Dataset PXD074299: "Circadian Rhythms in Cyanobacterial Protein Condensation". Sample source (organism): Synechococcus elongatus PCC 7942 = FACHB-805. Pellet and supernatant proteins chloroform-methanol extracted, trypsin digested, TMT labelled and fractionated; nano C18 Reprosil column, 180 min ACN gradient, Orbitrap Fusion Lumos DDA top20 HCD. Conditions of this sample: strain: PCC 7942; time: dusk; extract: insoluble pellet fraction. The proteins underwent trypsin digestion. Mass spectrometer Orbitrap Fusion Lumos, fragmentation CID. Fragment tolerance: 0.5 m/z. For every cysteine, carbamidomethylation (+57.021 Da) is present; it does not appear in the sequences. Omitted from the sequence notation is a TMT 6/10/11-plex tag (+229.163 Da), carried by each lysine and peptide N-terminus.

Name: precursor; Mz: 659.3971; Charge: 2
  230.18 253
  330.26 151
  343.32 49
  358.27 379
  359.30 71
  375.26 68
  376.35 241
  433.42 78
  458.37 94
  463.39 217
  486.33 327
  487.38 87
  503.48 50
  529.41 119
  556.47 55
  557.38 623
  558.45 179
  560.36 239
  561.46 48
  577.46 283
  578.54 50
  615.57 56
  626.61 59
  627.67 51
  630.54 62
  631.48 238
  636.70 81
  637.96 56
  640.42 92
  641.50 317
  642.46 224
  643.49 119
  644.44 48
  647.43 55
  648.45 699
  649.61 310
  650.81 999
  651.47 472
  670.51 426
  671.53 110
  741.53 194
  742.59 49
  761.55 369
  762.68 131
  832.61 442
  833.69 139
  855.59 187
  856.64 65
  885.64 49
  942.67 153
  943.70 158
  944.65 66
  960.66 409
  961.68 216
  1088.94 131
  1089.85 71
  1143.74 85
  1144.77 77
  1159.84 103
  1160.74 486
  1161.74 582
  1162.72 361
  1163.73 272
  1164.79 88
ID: QQAIANSK
Posterior probability: 99%
Competing matches: none
Explained intensity: 65%
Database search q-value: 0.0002
Protein's organism: Synechococcus elongatus
Measured neutral mass: 1316.780 Da
Peak assignments:
330.26  a1
358.27  b1
376.35  y1
458.37  a2
463.39  y2
486.33  b2
487.38  b2 13C
529.41  a3
557.38  b3
558.45  b3 13C
560.36  y3-NH3
561.46  y3-NH3 13C
577.46  y3
578.54  y3 13C
630.54  y4-H2O
631.48  y4-NH3
648.45  y4
649.61  y4 13C
650.81  precursor-H2O(2+)
670.51  b4
671.53  b4 13C
741.53  b5
742.59  b5 13C
761.55  y5
762.68  y5 13C
832.61  y6
833.69  y6 13C
855.59  b6
856.64  b6 13C
942.67  b7 or y7-H2O
943.70  y7-NH3
944.65  y7-NH3 13C
960.66  y7
961.68  y7 13C